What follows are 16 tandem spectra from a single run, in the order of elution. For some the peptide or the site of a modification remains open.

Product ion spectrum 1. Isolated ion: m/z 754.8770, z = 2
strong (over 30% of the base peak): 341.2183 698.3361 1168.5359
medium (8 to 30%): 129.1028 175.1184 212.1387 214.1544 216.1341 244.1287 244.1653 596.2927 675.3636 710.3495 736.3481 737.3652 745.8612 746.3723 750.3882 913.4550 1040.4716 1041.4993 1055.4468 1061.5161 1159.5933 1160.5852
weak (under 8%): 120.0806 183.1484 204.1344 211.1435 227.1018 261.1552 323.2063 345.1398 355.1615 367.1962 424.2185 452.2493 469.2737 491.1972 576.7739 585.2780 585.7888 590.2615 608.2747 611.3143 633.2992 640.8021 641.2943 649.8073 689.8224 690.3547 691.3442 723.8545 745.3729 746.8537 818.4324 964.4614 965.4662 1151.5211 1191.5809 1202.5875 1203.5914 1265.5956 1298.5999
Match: LPQ(+0.98)QQYSGHQPPK, leaning; alternatively LPQQ(+0.98)QYSGHQPPK, doubtful
Same sequence; the site is what is uncertain.
Peak identities, taking the likeliest candidate: y2 = 244.17, y3 = 341.22, y4 = 469.27, y7 = 750.39, y8 = 913.46, y9 = 1041.50, y10++ = 585.28, y11 = 1298.60, y11++ = 649.81, y12++ = 698.34, b2 = 211.14, b5 = 596.29, b9 = 1040.47, b10 = 1168.54, b11 = 1265.60, b11++ = 633.30, y1-H2O = 129.10, y3-H2O = 323.21, y4-NH3 = 452.25, y10-NH3++ = 576.77, y11-H2O++ = 640.80, y11-NH3++ = 641.29, y12-NH3++ = 689.82, b10-NH3 = 1151.52, a2 = 183.15, precursor-H2O++ = 745.86, precursor-NH3++ = 746.37, internal PQ(+0.98) = 227.10, internal PQ(+0.98)Q = 355.16

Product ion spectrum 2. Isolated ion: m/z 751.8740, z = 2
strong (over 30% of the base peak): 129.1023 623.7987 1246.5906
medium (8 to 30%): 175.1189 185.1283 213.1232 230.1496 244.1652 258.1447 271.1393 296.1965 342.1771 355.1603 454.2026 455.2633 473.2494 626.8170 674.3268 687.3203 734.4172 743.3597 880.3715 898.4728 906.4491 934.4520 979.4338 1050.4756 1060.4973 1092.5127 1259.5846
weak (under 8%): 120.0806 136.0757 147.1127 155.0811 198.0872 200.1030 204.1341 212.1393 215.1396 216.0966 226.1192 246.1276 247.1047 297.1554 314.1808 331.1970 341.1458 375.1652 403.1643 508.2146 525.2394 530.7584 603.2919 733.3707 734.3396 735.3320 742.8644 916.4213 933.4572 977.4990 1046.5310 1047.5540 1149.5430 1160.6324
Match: not identified

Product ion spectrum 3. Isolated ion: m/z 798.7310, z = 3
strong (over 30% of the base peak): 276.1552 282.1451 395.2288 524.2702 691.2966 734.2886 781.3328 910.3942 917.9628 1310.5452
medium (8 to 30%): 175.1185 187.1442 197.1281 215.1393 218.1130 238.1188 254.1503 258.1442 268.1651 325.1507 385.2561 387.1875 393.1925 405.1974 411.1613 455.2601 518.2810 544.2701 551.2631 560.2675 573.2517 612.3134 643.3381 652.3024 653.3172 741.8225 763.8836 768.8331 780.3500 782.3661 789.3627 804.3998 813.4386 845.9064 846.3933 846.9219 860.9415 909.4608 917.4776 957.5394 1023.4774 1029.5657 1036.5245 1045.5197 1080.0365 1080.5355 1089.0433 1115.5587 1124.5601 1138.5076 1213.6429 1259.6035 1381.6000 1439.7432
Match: GSEHPHAAQKPQ(+0.98)PLQLNPSASAQ, doubtful; alternatively GSEHPHAAQ(+0.98)KPQPLQLNPSASAQ, doubtful; alternatively GSEHPHAAQKPQPLQ(+0.98)LNPSASAQ, doubtful
Same sequence; the site is what is uncertain.
Peak identities, taking the likeliest candidate: y2 = 218.11, y6 = 560.27, b4 = 411.16, b15++ = 804.40, b16++ = 860.94, b17++ = 917.96, b20++ = 1045.52, b21++ = 1089.04, b22++ = 1124.56, b20-H2O++ = 1036.52, b21-H2O++ = 1080.04, b21-NH3++ = 1080.54, b22-H2O++ = 1115.56

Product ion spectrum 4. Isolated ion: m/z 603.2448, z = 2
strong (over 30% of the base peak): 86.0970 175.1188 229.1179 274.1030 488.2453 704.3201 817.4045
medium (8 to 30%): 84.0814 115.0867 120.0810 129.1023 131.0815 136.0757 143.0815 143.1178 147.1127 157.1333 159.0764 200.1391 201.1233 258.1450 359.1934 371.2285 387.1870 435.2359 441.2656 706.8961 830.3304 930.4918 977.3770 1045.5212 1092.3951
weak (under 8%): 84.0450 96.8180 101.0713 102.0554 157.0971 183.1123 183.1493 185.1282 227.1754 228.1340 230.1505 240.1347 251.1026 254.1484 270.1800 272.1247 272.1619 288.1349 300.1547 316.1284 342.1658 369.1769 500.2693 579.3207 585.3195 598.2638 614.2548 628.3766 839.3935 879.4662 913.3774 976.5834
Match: LDM(+31.99)SEFM(+15.99)ER, tentative
Peak identities: y1 = 175.12, y4 = 598.26, y7 = 977.38, y8 = 1092.40, b2 = 229.12, a2 = 201.12, imm E-H2O = 84.05, imm L/I = 86.10, imm E = 102.06, imm F = 120.08

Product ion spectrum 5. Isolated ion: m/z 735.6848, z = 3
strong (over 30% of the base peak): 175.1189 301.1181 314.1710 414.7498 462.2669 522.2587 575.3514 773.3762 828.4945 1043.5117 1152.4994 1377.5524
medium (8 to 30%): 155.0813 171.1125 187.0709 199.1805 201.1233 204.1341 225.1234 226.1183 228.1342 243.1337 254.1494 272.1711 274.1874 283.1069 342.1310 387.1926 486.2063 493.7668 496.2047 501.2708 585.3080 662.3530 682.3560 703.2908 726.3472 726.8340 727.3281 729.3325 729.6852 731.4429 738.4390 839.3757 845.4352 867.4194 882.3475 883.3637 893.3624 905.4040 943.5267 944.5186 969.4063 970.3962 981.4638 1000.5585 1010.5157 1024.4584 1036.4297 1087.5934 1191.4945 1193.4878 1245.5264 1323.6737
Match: unidentified

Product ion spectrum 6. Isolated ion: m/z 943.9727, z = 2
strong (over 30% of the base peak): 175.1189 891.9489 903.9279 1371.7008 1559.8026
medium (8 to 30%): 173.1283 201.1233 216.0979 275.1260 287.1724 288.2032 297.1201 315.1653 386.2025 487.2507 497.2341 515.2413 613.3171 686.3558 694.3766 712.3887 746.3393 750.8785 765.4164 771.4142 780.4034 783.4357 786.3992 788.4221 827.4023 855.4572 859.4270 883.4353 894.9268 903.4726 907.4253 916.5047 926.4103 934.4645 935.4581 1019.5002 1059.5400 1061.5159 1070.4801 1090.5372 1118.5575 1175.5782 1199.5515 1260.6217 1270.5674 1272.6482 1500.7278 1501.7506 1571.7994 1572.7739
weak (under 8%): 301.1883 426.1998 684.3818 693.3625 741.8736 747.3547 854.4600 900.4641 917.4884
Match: TGGVAEPVGSDELNAWKR with an M+1 precursor, fairly confident
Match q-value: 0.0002 | Order taken from the database: T1-G3, P7-V8, S10-D11, E12-K17
Peak identities: y1 = 175.12, y7 = 916.50, y9 = 1118.56, y10 = 1175.58, y12 = 1371.70, y12++ = 686.36, y13 = 1500.73, y13++ = 750.88, y14 = 1571.80, y14++ = 786.40, b3 = 216.10, b4 = 315.17, b5 = 386.20, b6 = 515.24, y13-H2O++ = 741.87, y15-NH3++ = 827.40, b6-H2O = 497.23, b8-H2O = 693.36, a4 = 287.17, a6 = 487.25, precursor-H2O++ = 934.46

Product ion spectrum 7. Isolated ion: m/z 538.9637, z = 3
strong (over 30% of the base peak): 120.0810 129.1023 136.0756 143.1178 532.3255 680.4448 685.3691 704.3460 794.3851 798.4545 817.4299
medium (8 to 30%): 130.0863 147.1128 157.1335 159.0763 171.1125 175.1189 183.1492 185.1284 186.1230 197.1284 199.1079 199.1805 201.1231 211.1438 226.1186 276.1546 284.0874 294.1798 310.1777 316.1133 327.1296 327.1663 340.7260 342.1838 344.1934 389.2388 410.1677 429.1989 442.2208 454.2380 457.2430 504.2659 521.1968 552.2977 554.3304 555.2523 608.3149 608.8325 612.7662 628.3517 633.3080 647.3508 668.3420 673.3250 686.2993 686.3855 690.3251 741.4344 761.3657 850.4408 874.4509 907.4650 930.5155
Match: (+57.02)-TGKPLMIIAEDIEK, tentative; alternatively TGK(+57.02)PLMIIAEDIEK, doubtful
Same sequence; the site is what is uncertain.
Peak identities, taking the likeliest candidate: y1 = 147.11, y2 = 276.15, y3 = 389.24, y4 = 504.27, y5 = 633.31, y6 = 704.35, y7 = 817.43, y8 = 930.52, b1 = 159.08, b3 = 344.19, b5 = 554.33, b6 = 685.37, b7 = 798.45, y1-H2O = 129.10, y1-NH3 = 130.09, y8-NH3++ = 457.24, b3-NH3 = 327.17, b6-NH3 = 668.34, internal AED = 316.11, internal PLM = 342.18, internal IAED = 429.20

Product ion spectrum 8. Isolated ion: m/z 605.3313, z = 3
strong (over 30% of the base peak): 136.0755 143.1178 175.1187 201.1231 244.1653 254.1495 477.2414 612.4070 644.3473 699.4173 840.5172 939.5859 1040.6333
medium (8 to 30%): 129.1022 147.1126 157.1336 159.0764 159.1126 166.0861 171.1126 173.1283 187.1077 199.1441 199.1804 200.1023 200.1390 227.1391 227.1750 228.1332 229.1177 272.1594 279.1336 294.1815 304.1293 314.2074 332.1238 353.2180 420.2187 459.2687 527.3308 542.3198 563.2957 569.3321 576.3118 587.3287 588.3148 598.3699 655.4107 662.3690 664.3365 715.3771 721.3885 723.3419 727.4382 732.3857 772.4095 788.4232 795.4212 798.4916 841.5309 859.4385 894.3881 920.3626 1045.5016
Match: VESLLILDASQGQNGLR with an M+1 precursor, confident
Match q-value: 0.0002 | Order taken from the database: V1-E2, S3-L5, D8-A9, N14-L16
Peak identities: y1 = 175.12, y4 = 459.27, y5 = 587.33, y6 = 644.35, y7 = 772.41, y8 = 859.44, y10 = 1045.50, b2 = 229.12, b5 = 542.32, b6 = 655.41, a2 = 201.12

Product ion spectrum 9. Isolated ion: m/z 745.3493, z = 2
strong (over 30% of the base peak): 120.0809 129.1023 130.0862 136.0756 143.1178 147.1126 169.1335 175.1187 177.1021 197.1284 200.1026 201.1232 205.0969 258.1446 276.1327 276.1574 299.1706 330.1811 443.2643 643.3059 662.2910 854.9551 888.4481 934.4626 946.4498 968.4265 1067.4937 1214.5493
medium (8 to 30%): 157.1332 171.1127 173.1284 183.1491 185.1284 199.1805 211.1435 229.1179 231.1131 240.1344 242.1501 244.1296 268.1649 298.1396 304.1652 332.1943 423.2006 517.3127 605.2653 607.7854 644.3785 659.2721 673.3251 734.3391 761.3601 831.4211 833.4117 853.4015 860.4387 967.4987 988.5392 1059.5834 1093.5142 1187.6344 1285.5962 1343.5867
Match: GFAFVDLANAADEK with a sodium ion in place of a proton (+21.982 Da) (unlocalised), fairly confident
Peak identities: y1 = 147.11, y2 = 276.16, y8 = 831.42, y9 = 968.43, y10 = 1067.49, y11++ = 607.79, y12 = 1285.60, y12++ = 643.31, b2 = 205.10, b3 = 276.13, b4 = 423.20, b6 = 659.27, b12 = 1214.55, b13 = 1343.59, y1-H2O = 129.10, y1-NH3 = 130.09, y2-H2O = 258.14, a2 = 177.10, internal LAN = 299.17, imm F = 120.08

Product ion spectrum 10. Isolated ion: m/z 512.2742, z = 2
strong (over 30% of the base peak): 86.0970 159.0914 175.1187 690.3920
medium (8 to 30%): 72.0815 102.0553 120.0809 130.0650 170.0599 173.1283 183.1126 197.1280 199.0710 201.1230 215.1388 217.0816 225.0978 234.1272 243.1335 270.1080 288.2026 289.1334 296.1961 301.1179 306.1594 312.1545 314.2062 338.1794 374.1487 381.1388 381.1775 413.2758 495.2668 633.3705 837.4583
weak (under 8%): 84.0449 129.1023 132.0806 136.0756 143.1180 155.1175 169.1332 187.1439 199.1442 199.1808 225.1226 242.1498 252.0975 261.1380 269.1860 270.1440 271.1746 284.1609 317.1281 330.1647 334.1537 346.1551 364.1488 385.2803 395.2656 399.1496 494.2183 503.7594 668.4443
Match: WFGPFLTR, fairly confident
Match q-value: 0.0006 | Order taken from the database: P4-T7
Peak identities: y1 = 175.12, y5 = 633.37, y6 = 690.39, y7 = 837.46, b2 = 334.15, a2 = 306.16, precursor-NH3++ = 503.76, imm L/I = 86.10, imm F = 120.08, imm W = 159.09

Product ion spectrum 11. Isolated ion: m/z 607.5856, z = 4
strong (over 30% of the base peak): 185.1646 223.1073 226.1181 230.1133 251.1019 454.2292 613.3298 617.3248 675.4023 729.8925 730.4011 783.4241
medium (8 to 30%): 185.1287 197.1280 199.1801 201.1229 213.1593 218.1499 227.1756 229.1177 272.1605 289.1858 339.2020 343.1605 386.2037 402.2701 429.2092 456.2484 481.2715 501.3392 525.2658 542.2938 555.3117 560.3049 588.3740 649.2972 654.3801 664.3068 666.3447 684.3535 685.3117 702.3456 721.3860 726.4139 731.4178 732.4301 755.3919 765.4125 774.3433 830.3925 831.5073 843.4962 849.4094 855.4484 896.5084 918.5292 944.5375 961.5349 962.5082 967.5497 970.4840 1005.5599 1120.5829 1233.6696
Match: LVAGDVVELAPQLDSSGVSSVLAAK with an M+2 precursor, confident
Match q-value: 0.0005 | Order taken from the database: L1-V2, A3-D5, P11-Q12, S16-V18, A24-K25
Peak identities: y2 = 218.15, y3 = 289.19, y4 = 402.27, y5 = 501.34, y6 = 588.37, y7 = 675.40, y10 = 918.53, y11 = 1005.56, y12 = 1120.58, y13 = 1233.67, y15++ = 729.89, y16++ = 765.41, b2 = 213.16, b5 = 456.25, b6 = 555.31, b7 = 654.38, b8 = 783.42, b9 = 896.51, b10 = 967.55, y2-NH3 = 201.12, y3-NH3 = 272.16, y15-NH3++ = 721.39, a2 = 185.16, internal PQL = 339.20, internal VAGD = 343.16, internal PQLD = 454.23

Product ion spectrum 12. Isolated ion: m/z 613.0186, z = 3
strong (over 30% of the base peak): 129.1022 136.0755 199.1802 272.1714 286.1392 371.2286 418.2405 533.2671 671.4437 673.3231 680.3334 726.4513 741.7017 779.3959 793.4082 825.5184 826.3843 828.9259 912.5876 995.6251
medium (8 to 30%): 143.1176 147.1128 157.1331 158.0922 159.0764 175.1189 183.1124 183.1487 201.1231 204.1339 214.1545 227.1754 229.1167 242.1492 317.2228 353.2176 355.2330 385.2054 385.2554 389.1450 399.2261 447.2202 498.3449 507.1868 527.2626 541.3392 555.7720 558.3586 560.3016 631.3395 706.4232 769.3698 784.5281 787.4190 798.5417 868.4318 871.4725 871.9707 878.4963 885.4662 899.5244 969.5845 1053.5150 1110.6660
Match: no peptide assigned

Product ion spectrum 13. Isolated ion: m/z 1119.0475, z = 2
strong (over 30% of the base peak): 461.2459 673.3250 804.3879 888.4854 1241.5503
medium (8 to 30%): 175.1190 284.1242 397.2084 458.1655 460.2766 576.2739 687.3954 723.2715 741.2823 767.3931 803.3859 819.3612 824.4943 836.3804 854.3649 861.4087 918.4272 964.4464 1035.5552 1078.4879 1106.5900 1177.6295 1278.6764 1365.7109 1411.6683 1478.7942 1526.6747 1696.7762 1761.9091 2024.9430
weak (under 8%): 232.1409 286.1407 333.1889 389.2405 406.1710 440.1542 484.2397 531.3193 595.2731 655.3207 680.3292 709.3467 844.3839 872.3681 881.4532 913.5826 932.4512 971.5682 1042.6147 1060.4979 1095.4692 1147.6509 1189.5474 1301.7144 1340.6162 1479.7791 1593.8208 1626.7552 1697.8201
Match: SWS(+27.99)SPADLSTAAFPM(+15.99)LAALEK, doubtful; alternatively SWSS(+27.99)PADLSTAAFPM(+15.99)LAALEK, doubtful; alternatively S(+27.99)WSSPADLSTAAFPM(+15.99)LAALEK, doubtful
Same sequence; the site is what is uncertain.
Peak identities, taking the likeliest candidate: y3 = 389.24, y4 = 460.28, y5 = 531.32, y8 = 888.49, y9 = 1035.56, y10 = 1106.59, y11 = 1177.63, y12 = 1278.68, y13 = 1365.71, y14 = 1478.79, y15 = 1593.82, y17 = 1761.91, y17++ = 881.45, y13-CH4SO = 1301.71, b4-H2O = 458.17, b7-H2O = 741.28, b8-H2O = 854.36, internal PAD = 284.12, internal PADL = 397.21, internal PADLS = 484.24

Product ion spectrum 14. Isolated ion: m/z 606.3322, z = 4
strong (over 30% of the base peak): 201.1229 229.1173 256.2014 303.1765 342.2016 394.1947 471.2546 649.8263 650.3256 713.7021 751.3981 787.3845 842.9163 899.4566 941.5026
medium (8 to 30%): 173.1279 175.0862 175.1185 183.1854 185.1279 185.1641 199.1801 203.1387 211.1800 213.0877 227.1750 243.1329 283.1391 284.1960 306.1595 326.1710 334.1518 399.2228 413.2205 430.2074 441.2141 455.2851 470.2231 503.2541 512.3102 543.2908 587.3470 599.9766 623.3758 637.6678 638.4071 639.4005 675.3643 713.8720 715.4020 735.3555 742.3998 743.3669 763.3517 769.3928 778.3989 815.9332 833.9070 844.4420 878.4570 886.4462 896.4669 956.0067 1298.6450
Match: LLD(+57.02)LLLEEKPDSIVHFAEQR, doubtful; alternatively (+57.02)-LLDLLLEEKPDSIVHFAEQR, doubtful
Same sequence; the site is what is uncertain.
Peak identities, taking the likeliest candidate: y1 = 175.12, y2 = 303.18, y4 = 503.25, y5 = 650.33, y6 = 787.38, y6++ = 394.19, y7 = 886.45, y11 = 1298.65, y11++ = 649.83, y12++ = 713.87, y13++ = 778.40, y14++ = 842.92, y15++ = 899.46, y15+++ = 599.98, y16++ = 956.01, y16+++ = 637.67, y17+++ = 675.36, b2 = 227.18, b3 = 399.22, b4 = 512.31, y13-H2O++ = 769.39, y14-H2O++ = 833.91, a2 = 199.18, internal EKPD = 470.22

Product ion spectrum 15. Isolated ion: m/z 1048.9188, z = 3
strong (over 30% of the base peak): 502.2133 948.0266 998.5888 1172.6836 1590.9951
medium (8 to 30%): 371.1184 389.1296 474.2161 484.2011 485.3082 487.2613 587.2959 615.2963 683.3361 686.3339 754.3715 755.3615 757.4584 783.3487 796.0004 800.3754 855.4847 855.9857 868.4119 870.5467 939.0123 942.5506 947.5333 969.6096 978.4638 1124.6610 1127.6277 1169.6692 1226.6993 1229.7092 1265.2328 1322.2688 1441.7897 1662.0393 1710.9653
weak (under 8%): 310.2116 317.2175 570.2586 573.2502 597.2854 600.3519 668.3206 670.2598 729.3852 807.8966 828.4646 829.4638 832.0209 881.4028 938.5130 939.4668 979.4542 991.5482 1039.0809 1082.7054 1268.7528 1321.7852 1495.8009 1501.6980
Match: DGSELIANPGGETQLAPGQLLIVLGSKPQLK with an M+1 precursor, fairly confident
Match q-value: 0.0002 | Order taken from the database: D1-E4, P9-L15, P17-L21, G25-K27, P28-K31
Peak identities: y4 = 485.31, y7 = 757.46, y8 = 870.55, y9 = 969.61, y10 = 1082.71, y15 = 1591.00, y15++ = 796.00, y16 = 1662.04, y23++ = 1172.68, y24++ = 1229.71, y25++ = 1265.23, y26++ = 1321.79, b4 = 389.13, b5 = 502.21, b6 = 615.30, b7 = 686.33, b8 = 800.38, b4-H2O = 371.12, b5-H2O = 484.20, b6-H2O = 597.29, b7-H2O = 668.32, b8-NH3 = 783.35, a5 = 474.22

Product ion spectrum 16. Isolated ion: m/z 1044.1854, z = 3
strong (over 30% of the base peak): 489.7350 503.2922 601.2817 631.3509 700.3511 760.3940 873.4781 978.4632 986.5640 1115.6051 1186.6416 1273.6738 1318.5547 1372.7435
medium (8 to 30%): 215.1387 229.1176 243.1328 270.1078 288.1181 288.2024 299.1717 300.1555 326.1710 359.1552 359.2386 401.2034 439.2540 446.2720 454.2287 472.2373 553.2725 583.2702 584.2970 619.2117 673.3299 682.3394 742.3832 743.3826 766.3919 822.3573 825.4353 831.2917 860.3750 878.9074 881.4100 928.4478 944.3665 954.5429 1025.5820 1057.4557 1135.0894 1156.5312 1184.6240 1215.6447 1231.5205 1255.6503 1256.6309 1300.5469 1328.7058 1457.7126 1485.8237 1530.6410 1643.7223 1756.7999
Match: ASEALEVC(+57.02)QDQSPDLLVSAEILEQGSALR with an M+2 precursor, confident
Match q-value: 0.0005 | Order taken from the database: A1-E3, Q9-Q11, P13-D14, L28-R29
Peak identities: y2 = 288.20, y3 = 359.24, y4 = 446.27, y5 = 503.29, y6 = 631.35, y7 = 760.39, y8 = 873.48, y9 = 986.56, y10 = 1115.61, y11 = 1186.64, y12 = 1273.67, y13 = 1372.74, y14 = 1485.82, y21++ = 1135.09, b3 = 288.12, b4 = 359.16, b5 = 472.24, b6 = 601.28, b7 = 700.35, b8 = 860.38, b11 = 1231.52, b12 = 1318.55, b14 = 1530.64, b15 = 1643.72, b16 = 1756.80, y7-H2O = 742.38, y12-H2O = 1255.65, b3-H2O = 270.11, b5-H2O = 454.23, b6-H2O = 583.27, b7-H2O = 682.34, b12-H2O = 1300.55, internal LE-CO = 215.14, internal EV = 229.12, internal LE = 243.13, internal PDL = 326.17, internal SEAL = 401.20, internal PDLL = 439.25, y7-H2O isotope = 743.38

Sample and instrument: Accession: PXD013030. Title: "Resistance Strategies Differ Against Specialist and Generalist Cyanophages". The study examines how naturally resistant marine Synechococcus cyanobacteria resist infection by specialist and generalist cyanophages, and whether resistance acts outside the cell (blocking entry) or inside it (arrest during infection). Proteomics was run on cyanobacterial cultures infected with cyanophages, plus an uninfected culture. Conditions of this sample: organism: Synechococcus; treatment: uninfected. Proteins were proteolysed with trypsin. MS/MS on Q Exactive, fragmentation by HCD.